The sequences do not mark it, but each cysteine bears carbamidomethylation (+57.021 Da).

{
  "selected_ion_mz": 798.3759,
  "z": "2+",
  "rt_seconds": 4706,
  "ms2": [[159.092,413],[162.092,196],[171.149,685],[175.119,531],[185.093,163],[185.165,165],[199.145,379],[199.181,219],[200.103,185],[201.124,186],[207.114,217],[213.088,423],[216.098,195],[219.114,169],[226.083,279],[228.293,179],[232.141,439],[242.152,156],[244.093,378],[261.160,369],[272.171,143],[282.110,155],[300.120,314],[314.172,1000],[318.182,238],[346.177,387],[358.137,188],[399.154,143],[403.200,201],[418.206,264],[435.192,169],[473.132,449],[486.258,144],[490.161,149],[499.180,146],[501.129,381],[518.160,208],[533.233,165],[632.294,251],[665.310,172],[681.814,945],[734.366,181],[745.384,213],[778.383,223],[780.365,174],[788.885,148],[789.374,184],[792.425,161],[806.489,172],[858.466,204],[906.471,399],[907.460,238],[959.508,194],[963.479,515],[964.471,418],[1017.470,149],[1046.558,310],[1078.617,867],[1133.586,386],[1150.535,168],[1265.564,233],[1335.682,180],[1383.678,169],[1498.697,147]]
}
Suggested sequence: PDSYSSTLIVDADGR - probable, 90%
Chemical formula: C67H106N18O27; Calculated monoisotopic mass: 1594.7475 Da; Error: -6.4 ppm; Backbone bonds with an ion: 13 of 14; Observed mass: 1594.737 Da; Peptide ends: one end was not made by the enzyme; Order not shown by the fragments: A12-D13
What each peak is: 175.119 -> y1 | 185.093 -> a2 | 213.088 -> b2 | 232.141 -> y2 | 244.093 -> internal ADG | 282.110 -> b3-18 | 300.120 -> b3 | 418.206 -> y4 | 533.233 -> y5 | 632.294 -> y6 | 745.384 -> y7 | 789.374 -> prec-18^2 | 858.466 -> y8 | 959.508 -> y9 | 964.471 -> b9 | 1046.558 -> y10 | 1133.586 -> y11 | 1383.678 -> y13 | 1498.697 -> y14

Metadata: organism=Bombyx mori. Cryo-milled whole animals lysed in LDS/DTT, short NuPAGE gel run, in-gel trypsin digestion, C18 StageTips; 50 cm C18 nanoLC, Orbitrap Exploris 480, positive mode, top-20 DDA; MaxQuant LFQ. Sample details: material: whole animal; time: egg, freshly laid (white); stage: egg. Proteins were digested with trypsin. Fragmentation was carried out by HCD, with Orbitrap Exploris 480 as the instrument.